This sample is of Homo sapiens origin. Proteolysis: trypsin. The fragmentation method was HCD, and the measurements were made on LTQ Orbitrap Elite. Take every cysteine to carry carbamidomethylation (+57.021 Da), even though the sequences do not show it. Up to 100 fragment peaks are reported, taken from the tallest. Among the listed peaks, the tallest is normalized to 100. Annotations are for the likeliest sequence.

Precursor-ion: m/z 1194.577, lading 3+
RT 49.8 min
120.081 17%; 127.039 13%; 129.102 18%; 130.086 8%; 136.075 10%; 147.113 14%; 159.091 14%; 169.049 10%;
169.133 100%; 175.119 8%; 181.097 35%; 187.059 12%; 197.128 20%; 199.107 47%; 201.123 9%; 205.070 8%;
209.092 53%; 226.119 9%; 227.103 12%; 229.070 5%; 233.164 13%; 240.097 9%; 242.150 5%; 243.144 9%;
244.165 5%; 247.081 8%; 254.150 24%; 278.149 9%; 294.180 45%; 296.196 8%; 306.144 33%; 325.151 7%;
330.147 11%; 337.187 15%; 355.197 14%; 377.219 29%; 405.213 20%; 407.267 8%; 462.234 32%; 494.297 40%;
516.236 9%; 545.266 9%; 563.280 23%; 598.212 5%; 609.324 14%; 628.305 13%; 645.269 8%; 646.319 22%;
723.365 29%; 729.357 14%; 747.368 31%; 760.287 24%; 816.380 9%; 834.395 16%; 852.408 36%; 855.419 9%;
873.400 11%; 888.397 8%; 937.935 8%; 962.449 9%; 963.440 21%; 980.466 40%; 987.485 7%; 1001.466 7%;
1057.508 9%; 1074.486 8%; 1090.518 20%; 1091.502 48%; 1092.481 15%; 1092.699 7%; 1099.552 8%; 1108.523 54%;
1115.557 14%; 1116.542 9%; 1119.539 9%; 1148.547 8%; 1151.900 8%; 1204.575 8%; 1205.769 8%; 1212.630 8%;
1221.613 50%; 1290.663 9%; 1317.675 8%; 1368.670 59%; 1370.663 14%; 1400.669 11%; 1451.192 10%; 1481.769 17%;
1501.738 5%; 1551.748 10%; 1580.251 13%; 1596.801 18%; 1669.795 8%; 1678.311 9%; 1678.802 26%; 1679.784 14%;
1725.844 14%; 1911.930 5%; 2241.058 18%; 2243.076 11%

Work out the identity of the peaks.
y1 = 147.113, y2 = 294.180, y3 = 407.267, y4 = 494.297, y5 = 609.324, y6 = 723.365, y7 = 852.408, y8 = 980.466, y9 = 1108.523, y10 = 1221.613, y11 = 1368.670, y12 = 1481.769, y13 = 1596.801, y14 = 1725.844, y15 = 1911.930, y18 = 2241.058, y26++ = 1551.748, y27++ = 1580.251, y29++ = 1678.311, b2 = 227.103, y1-H2O = 129.102, y1-NH3 = 130.086, y7-H2O = 834.395, y8-H2O = 962.449, y8-NH3 = 963.440, y9-H2O = 1090.518, y9-NH3 = 1091.502, y10-NH3 = 1204.575, y29-NH3++ = 1669.795, b2-H2O = 209.092, b3-H2O = 306.144, b4-H2O = 405.213, b5-H2O = 462.234, b6-H2O = 563.280, a2 = 199.107, internal PV-CO = 169.133, internal PV = 197.128, internal SI = 201.123, internal IQ = 242.150, internal NK = 243.144, internal PVG = 254.150, internal PMT = 330.147, internal PVGT = 355.197, internal PMTWE = 645.269, Imm-F = 120.081, Imm-W = 159.091, y29++ isotope = 1678.802

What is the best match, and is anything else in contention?
- EPPVGTTTSTQNKPMTWEDIFIQQENDSIFK 99%

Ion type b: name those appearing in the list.
b2.

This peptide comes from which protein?
Transcriptional regulator Kaiso (ZBTB33, Q86T24), residues 624 to 654.

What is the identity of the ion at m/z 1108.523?
It is y9 at m/z 1108.523: the last 9 residues (QQENDSIFK), charge 1+.